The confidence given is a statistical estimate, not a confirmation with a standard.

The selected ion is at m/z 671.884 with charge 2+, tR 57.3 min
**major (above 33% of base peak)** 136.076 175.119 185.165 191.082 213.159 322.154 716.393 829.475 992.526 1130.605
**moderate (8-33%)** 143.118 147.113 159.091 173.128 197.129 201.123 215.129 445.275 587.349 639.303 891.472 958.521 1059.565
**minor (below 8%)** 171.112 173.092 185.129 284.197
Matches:
1. LVATEIEAAGGLAK - firm
Molecular formula: C59H103N15O20 | Backbone bonds with an ion: 8 of 13 | Stretches of unproven order: L1-V2, G10-A13
Explained peaks:
* 185.17 = a2
* 213.16 = b2
* 1130.61 = y12
* 829.48 = y9
* 716.39 = y8
* 1059.57 = y11
* 201.12 = y2-NH3
* 147.11 = y1
* 587.35 = y7
* 958.52 = y10
* 143.12 = VA-CO internal
* 445.28 = y5
* 185.13 = LA internal
* 284.20 = b3
* 173.09 = AT internal
* 171.11 = VA internal

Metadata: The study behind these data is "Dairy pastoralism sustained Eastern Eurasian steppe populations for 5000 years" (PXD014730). Protein digestion was performed with trypsin. Measurements were performed with Q Exactive as the instrument.